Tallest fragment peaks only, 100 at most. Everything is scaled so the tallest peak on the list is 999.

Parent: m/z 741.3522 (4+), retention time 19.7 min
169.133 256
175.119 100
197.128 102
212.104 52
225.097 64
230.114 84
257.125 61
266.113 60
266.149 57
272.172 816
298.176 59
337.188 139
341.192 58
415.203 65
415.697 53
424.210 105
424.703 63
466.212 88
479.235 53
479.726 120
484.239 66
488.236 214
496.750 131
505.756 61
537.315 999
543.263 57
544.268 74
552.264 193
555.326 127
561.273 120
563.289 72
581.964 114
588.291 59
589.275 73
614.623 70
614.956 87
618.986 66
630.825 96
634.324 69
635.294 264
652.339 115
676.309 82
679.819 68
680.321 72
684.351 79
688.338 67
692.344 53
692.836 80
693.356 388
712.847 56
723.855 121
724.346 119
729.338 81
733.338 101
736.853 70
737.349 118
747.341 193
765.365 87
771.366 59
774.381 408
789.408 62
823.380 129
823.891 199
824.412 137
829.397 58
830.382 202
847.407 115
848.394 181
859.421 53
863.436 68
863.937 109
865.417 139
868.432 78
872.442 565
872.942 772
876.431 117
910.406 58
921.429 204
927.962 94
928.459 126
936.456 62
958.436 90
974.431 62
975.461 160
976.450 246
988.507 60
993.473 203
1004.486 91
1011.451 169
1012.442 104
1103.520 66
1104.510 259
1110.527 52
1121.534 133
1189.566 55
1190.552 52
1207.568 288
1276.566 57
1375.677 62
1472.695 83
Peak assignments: 169.133 [internal-PV-CO] | 175.119 [y1] | 197.128 [internal-PV] | 212.104 [internal-TQ-H2O] | 225.097 [internal-SH] | 230.114 [internal-TQ] | 257.125 [internal-QQ] | 266.113 [b3-NH3] | 272.172 [y2] | 298.176 [internal-PVT] | 341.192 [y3-H3PO4] | 424.210 [b9-H2O++] | 424.703 [b9-NH3++] | 484.239 [internal-PVTAD] | 488.236 [b10-H2O++] | 537.315 [y5-H3PO4] | 552.264 [b11-H2O++] | 561.273 [b11++] | 588.291 [b6-H2O] | 589.275 [b6-NH3] | 614.623 [y16+++] | 614.956 [y16+++ isotope] | 630.825 [y11-H3PO4++] | 635.294 [y5] | 652.339 [y6-H3PO4] | 676.309 [b7-NH3] | 679.819 [y11++] | 680.321 [y11++ isotope] | 688.338 [y12-H3PO4++] | 723.855 [y13-H3PO4++] | 736.853 [precursor-H2O++++] | 747.341 [b8-NH3] | 774.381 [y14-H3PO4++] | 789.408 [y7-H3PO4] | 823.380 [y14++] | 847.407 [b9-H2O] | 848.394 [b9-NH3] | 865.417 [b9] | 872.442 [y16-H3PO4++] | 872.942 [y16-H3PO4++ isotope] | 876.431 [y8-H3PO4] | 921.429 [y16++] | 975.461 [b10-H2O] | 976.450 [b10-NH3] | 993.473 [b10] | 1004.486 [y9-H3PO4] | 1103.520 [b11-H2O] | 1104.510 [b11-NH3] | 1121.534 [b11] | 1375.677 [y12-H3PO4] | 1472.695 [b15-NH3]
Match: QGPVSHSATQQPVTADKQQSHDPVS(+79.97)PR
P(correct): 99%
Mods: phosphorylation on S25; Elemental formula: C120H193N40O46P; Calculated monoisotopic mass: 2961.3730 Da; Precursor error: +2.2 ppm; Backbone bonds with an ion: 8 of 26; Source protein: WW domain-containing adapter protein with coiled-coil (Wac, Q924H7); Protein positions: 487-513; Residues the ladder does not order: Q1-T9, P12-V13, T14-D16, K17-D22, P23-S25

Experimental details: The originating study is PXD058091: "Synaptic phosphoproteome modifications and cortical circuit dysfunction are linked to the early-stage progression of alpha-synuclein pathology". organism=Mus musculus. The sample: strain: C57; material: sensorimotor cortex homogenate; treatment: alpha-synuclein preformed fibrils; time: 3 months post-injection; extract: phosphopeptide enrichment (PolyMAC). Proteolysis was carried out with trypsin. Peptides were fragmented with HCD and the spectra were recorded on Orbitrap Fusion Lumos.